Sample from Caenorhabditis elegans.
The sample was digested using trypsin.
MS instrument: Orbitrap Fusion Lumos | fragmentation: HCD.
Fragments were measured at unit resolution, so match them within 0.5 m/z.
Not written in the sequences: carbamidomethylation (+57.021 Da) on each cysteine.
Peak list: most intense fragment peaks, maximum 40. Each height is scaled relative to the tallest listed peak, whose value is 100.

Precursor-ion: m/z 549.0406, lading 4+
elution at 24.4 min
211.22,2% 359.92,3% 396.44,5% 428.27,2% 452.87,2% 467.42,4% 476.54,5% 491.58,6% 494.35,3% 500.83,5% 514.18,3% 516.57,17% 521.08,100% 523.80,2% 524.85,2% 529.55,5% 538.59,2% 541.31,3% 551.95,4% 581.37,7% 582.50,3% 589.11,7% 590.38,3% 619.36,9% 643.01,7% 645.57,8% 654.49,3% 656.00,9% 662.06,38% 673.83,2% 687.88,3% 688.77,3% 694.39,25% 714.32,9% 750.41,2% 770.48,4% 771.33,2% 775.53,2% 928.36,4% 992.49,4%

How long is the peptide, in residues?
Residue count: 21.

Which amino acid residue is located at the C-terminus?
That is arginine (R).

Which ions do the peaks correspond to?
mz,ion
494.35,y4
581.37,y5
359.92,y6^2+
775.53,y7
467.42,y9^2+
524.85,y10^2+
589.11,y11^2+
645.57,y12^2+
714.32,y13^2+
770.48,y14^2+
619.36,y17^3+
662.06,y19^3+
694.39,y20^3+
211.22,b2
541.31,b6
654.49,b7
452.87,b9^2+
516.57,y10-17^2+
582.50,y5 M+1

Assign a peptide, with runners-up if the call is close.
#1 LPGASDIIHIKDSAGHSFATR: 99%

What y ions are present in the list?
y4, y5, y6, y7, y9, y10, y11, y12, y13, y14, y17, y19 and y20.

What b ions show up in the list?
b2, b6, b7 and b9.